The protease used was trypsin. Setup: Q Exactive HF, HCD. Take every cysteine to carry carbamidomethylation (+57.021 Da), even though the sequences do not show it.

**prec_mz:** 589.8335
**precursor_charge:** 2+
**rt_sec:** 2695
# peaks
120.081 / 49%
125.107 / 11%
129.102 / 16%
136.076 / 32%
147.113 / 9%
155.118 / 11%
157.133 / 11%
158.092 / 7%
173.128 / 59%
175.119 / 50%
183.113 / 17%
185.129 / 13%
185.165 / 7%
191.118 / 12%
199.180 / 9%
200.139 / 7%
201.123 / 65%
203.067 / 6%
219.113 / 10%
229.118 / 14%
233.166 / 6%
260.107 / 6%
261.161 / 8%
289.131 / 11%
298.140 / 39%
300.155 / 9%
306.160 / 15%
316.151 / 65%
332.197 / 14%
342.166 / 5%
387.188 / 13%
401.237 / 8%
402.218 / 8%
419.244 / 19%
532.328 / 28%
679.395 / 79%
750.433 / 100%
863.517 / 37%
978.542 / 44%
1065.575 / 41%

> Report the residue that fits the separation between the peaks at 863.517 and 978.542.
Subtraction gives 115.025, which matches the residue mass of aspartate (D) (115.027).

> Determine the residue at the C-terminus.
Arginine, written R.

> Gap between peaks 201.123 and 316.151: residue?
The interval measures 115.028 and matches aspartate (D), residue mass 115.027.

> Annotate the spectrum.
175.119 [y1] | 306.160 [y2] | 419.244 [y3] | 532.328 [y4] | 679.395 [y5] | 750.433 [y6] | 863.517 [y7] | 978.542 [y8] | 1065.575 [y9] | 201.123 [b2] | 316.151 [b3] | 158.092 [y1-NH3] | 289.131 [y2-NH3] | 402.218 [y3-NH3] | 183.113 [b2-H2O] | 298.140 [b3-H2O] | 173.128 [a2] | 157.133 [internal LA-CO] | 185.129 [internal LA] | 191.118 [internal AF-CO] | 203.067 [internal SD] | 219.113 [internal AF] | 229.118 [internal DL] | 233.166 [internal FL-CO] | 261.161 [internal FL] | 300.155 [internal DLA] | 332.197 [internal LAF] | 387.188 [internal SDLA] | 120.081 [Imm-F]

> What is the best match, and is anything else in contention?
LSDLAFLLMR
ID confidence: confident, 99%